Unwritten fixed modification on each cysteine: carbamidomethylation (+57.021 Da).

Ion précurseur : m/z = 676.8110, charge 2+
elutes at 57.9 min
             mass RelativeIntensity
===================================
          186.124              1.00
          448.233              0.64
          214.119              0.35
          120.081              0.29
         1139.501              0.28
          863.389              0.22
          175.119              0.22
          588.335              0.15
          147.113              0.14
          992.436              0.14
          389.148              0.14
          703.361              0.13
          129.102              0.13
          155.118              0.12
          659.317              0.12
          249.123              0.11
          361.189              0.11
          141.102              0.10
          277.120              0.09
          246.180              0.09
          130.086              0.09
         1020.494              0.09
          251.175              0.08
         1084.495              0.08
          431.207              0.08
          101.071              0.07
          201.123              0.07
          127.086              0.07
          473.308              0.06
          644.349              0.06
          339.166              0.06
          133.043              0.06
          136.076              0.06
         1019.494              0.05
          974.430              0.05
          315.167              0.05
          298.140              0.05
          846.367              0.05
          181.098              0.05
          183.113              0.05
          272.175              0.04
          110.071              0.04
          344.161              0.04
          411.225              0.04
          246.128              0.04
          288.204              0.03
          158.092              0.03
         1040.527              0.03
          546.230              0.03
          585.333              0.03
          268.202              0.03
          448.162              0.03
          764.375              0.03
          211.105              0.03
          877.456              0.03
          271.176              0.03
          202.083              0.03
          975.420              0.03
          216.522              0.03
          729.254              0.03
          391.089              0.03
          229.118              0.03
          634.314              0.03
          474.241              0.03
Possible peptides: {"NVFECN[+0.9840]DQVVK": "firm, 99%"}
Calculated monoisotopic mass: 1351.6078 Da
Mass error: -0.3 ppm
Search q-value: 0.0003
Protein: Integrin alpha-M (ITGAM, P11215)
Protein's organism: Homo sapiens
Residues the ladder does not order: N1-V2, Q8-V9
Labelled peaks:
186.124	a2
214.119	b2
120.081	F immonium
1139.501	y9
863.389	y7
588.335	y5
147.113	y1
992.436	y8
703.361	y6
129.102	y1-H2O
249.123	int(FE-CO)
361.189	b3
277.120	int(FE)
246.180	y2
130.086	y1-NH3
101.071	Q immonium
473.308	y4
133.043	C(cam) immonium
974.430	y8-H2O
846.367	y7-NH3
344.161	b3-NH3
391.089	int(CN[+0.9840]D)

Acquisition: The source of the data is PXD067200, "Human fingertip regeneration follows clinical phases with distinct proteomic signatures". Sample organism: Homo sapiens. Human fingertip amputations were treated with a silicone finger cap with a reservoir from which wound fluid was collected at regular intervals during regeneration. Wound fluid proteomes were profiled by gel-based LC-MS/MS to characterize four clinically defined regeneration phases (coagulation, hypergranulation, proliferation, epithelialization). Each wound fluid sample was separated on a gel and cut into several regions that were measured separately. The sample: material: wound fluid; clinical group: fingertip amputation wound; treatment: silicone finger cap. enzyme=trypsin. The mass spectrometer used for acquisition was Q Exactive HF.